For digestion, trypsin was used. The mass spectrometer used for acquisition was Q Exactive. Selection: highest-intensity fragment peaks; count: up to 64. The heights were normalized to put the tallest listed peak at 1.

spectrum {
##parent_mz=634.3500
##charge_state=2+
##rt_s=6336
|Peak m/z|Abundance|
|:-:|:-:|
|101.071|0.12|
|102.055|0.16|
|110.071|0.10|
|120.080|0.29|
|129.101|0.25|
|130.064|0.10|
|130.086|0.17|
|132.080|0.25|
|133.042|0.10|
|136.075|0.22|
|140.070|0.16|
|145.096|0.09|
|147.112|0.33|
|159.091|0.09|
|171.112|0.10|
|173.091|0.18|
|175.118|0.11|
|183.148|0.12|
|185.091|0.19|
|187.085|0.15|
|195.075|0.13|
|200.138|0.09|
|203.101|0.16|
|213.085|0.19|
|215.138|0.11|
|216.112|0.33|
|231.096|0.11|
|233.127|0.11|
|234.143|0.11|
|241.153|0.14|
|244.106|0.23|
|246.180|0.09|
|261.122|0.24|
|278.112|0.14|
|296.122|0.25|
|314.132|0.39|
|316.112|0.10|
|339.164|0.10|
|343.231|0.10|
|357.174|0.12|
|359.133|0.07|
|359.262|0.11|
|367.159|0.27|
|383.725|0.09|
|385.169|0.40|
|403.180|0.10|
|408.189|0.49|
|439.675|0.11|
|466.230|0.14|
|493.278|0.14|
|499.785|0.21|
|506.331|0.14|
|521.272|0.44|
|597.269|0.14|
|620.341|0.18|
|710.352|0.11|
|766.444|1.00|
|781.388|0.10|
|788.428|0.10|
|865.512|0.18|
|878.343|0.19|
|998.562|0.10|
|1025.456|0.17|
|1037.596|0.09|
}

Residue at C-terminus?
Lysine [K].

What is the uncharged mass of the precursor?
1266.685 Da. Working: subtract the proton mass 1.00728 from the m/z, then multiply by 2.

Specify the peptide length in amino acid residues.
11 residues long.

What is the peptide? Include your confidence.
#1 ETTAVPYFLVK, high

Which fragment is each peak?
mz,ion
102.06,a1
120.08,immonium F
129.10,y1-H2O
130.09,y1-NH3
136.08,immonium Y
147.11,y1
203.10,a2
213.09,b2-H2O
231.10,b2
246.18,y2
314.13,b3-H2O
359.26,y3
383.73,y6++
385.17,b4-H2O
403.18,b4
408.19,internal PYF
506.33,y4
521.27,internal PYFL
620.34,internal PYFLV
766.44,y6
865.51,y7
1037.60,y9
Probably mixed in: GWDEAIMTMSK (2+), giving y2 234.14, b2 244.11, b3 359.13, y4 466.23, y5 597.27, y6 710.35, y7 781.39, y9 1025.46